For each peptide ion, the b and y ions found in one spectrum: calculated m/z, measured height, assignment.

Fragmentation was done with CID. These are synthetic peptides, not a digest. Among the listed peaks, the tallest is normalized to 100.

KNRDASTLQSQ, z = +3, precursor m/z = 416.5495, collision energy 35
122.076	1	b2++
147.076	20	y1
200.127	2	b3++
234.108	18	y2
243.145	4	b2
257.640	2	b4++
293.159	2	b5++
362.167	11	y3
387.199	8	b7++
399.246	83	b3
443.741	10	b8++
475.251	5	y4
503.252	11	y9++
507.770	88	b9++
514.273	4	b4
551.286	100	b10++
585.310	4	b5
663.331	1	y6
672.342	1	b6
734.368	1	y7
773.390	1	b7
849.395	1	y8
886.474	1	b8

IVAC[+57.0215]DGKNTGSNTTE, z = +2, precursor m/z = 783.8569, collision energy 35
249.108	11	y2
284.197	8	b3
350.156	6	y3
444.228	9	b4
464.199	7	y4
480.234	1	b9++
504.733	1	y10++
551.231	8	y5
552.261	2	b11++
559.254	23	b5
562.247	3	y11++
608.252	15	y6
609.283	11	b12++
616.276	5	b6
642.262	39	y12++
659.806	41	b13++
677.781	100	y13++
709.300	23	y7
710.330	42	b14++
727.315	5	y14++
744.371	22	b7
823.343	12	y8
858.414	23	b8
951.438	7	y9
959.461	37	b9
1008.459	34	y10
1016.483	23	b10
1103.515	26	b11
1123.486	28	y11
1217.558	26	b12
1283.517	20	y12
1318.606	24	b13
1354.554	29	y13
1419.653	1	b14
1453.622	1	y14

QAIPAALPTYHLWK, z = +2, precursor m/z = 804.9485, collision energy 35
313.187	25	b3
333.192	3	y2
410.240	3	b4
446.276	5	y3
481.277	3	b5
529.295	4	y8++
552.314	10	b6
582.314	4	b11++
583.335	11	y4
600.332	6	y10++
638.856	2	b12++
648.859	61	y11++
665.398	18	b7
705.401	29	y12++
731.896	16	b13++
740.919	36	y13++
746.398	10	y5
762.451	21	b8
847.446	3	y6
863.499	6	b9
944.499	57	y7
1026.562	4	b10
1057.583	17	y8
1128.620	10	y9
1163.621	5	b11
1199.657	5	y10
1276.705	4	b12
1296.710	100	y11
1409.794	2	y12
1462.784	7	b13
1480.831	2	y13

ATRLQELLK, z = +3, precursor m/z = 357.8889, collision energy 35
147.113	6	y1
165.100	1	b3++
173.092	10	b2
187.144	2	y3++
221.642	3	b4++
251.665	1	y4++
260.197	8	y2
285.672	23	b5++
315.695	3	y5++
329.193	6	b3
350.193	6	b6++
372.237	2	y6++
373.281	17	y3
406.735	7	b7++
442.277	6	b4
450.287	66	y7++
463.277	5	b8++
500.811	100	y8++
502.324	37	y4
570.336	4	b5
630.382	2	y5
699.378	2	b6
743.466	1	y6
812.462	1	b7

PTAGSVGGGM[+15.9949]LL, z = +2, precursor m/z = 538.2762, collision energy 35
199.108	1	b2
245.186	20	y2
270.145	3	b3
327.166	6	b4
392.221	9	y3
414.198	27	b5
449.243	12	y4
506.264	45	y5
513.267	89	b6
563.286	100	y6
570.288	22	b7
627.310	12	b8
662.354	33	y7
684.331	10	b9
749.386	9	y8
806.408	10	y9
831.367	56	b10
877.445	1	y10
944.451	48	b11
978.492	1	y11

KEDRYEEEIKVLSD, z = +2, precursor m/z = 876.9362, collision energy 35
258.145	1	b2
334.161	1	y3
373.172	2	b3
402.229	1	y7++
433.229	1	y4
475.714	1	b7++
529.273	2	b4
531.272	1	y9++
540.236	3	b8++
561.324	9	y5
596.778	15	b9++
660.825	27	b10++
674.408	7	y6
690.854	3	y11++
692.336	3	b5
710.359	58	b11++
748.367	11	y12++
766.901	100	b12++
803.451	4	y7
810.417	33	b13++
812.889	7	y13++
821.379	10	b6
932.494	3	y8
950.421	10	b7
1061.536	1	y9
1079.464	20	b8
1192.548	34	b9
1224.599	1	y10
1320.643	15	b10
1380.701	3	y11
1419.711	2	b11
1495.728	2	y12
1532.796	1	b12
1624.770	1	y13

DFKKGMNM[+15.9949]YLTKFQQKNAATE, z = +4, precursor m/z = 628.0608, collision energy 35
192.776	1	b5+++
196.102	1	b3++
236.456	2	b6+++
249.108	22	y2
260.150	1	b4++
263.103	7	b2
274.471	1	b7+++
317.164	1	y6++
320.145	1	y3
323.482	1	b8+++
354.181	2	b6++
381.193	3	y7++
391.182	2	y4
391.198	2	b3
411.202	3	b7++
415.532	2	b10+++
445.222	9	y8++
449.214	1	b11+++
460.249	4	y12+++
484.720	10	b8++
491.912	5	b12+++
505.225	6	y5
514.603	7	y13+++
519.293	8	b4
540.935	25	b13+++
563.615	11	y14+++
566.252	25	b9++
576.314	13	b5
582.804	23	y10++
583.621	33	b14+++
622.794	1	b10++
633.320	9	y6
633.328	9	y11++
645.310	4	y16+++
664.317	8	y17+++
669.006	8	b16+++
673.318	8	b11++
689.870	57	y12++
707.015	28	y18+++
707.020	28	b17+++
707.354	28	b6
730.699	10	b18+++
737.365	30	b12++
749.714	100	y19+++
754.378	45	b19+++
761.379	13	y7
771.402	99	y13++
798.736	10	y20+++
810.899	27	b13++
874.929	12	b14++
889.437	7	y8
938.958	5	b15++
967.461	2	y16++
968.433	3	b8
1036.506	4	y9
1060.019	2	y18++
1060.027	2	b17++
1095.545	1	b18++
1131.496	3	b9
1164.601	1	y10
1181.588	1	b20++
1197.601	1	y20++
1244.580	1	b10
1265.648	1	y11
1345.628	1	b11
1378.733	1	y12
1620.791	1	b13

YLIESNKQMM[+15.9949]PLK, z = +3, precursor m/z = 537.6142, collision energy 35
260.197	1	y2
277.155	12	b2
318.166	1	y5++
357.250	1	y3
382.196	1	y6++
390.239	2	b3
424.729	1	b7++
446.243	4	y7++
488.759	1	b8++
503.265	1	y8++
504.285	1	y4
519.281	6	b4
546.781	3	y9++
554.279	1	b9++
606.313	1	b5
611.302	17	y10++
627.797	1	b10++
635.326	2	y5
667.844	100	y11++
676.323	1	b11++
720.356	1	b6
724.386	9	y12++
732.865	2	b12++
763.384	1	y6
848.451	1	b7
891.479	3	y7
976.510	1	b8
1092.554	1	y9
1107.550	1	b9

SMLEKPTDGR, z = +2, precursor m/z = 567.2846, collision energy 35
175.119	1	y1
219.080	12	b2
232.140	61	y2
273.138	1	y5++
332.164	10	b3
337.185	5	y6++
343.681	1	b6++
347.167	3	y3
394.205	1	b7++
401.706	5	y7++
448.215	2	y4
458.248	37	y8++
461.206	16	b4
480.229	6	b9++
523.769	6	y9++
545.268	100	y5
589.301	3	b5
673.363	33	y6
686.354	2	b6
787.402	1	b7
802.405	20	y7
902.429	65	b8
915.489	10	y8
959.450	2	b9
1046.530	1	y9

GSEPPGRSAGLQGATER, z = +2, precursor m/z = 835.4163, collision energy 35
274.103	1	b3
304.162	1	y2
371.156	1	b4
384.685	1	b8++
405.209	1	y3
416.220	1	y8++
420.204	1	b9++
468.209	1	b5
476.246	1	y4
495.254	1	y10++
505.257	1	b11++
525.230	1	b6
533.268	1	y5
569.286	1	b12++
573.305	1	y11++
597.797	1	b13++
601.815	1	y12++
633.315	1	b14++
650.342	1	y13++
661.326	1	y6
681.331	2	b7
683.839	1	b15++
698.868	100	y14++
748.360	1	b16++
763.390	2	y15++
768.363	1	b8
774.410	1	y7
831.432	1	y8
839.401	1	b9
896.422	1	b10
902.469	1	y9
989.501	3	y10
1009.506	1	b11
1137.565	1	b12
1145.602	1	y11
1194.586	1	b13
1202.624	1	y12
1265.623	1	b14
1299.676	1	y13
1366.671	1	b15
1396.729	1	y14
1495.714	4	b16
1525.772	1	y15

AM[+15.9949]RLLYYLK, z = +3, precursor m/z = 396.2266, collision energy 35
147.113	5	y1
188.094	3	b3++
212.134	3	y3++
219.080	2	b2
244.636	11	b4++
260.197	7	y2
293.665	26	y4++
301.178	28	b5++
375.181	68	b3
382.710	12	b6++
423.260	33	y3
464.241	8	b7++
484.800	33	y7++
488.265	19	b4
520.784	3	b8++
558.318	26	y8++
586.324	100	y4
601.349	19	b5
699.408	10	y5
764.412	3	b6
812.492	1	y6
927.476	3	b7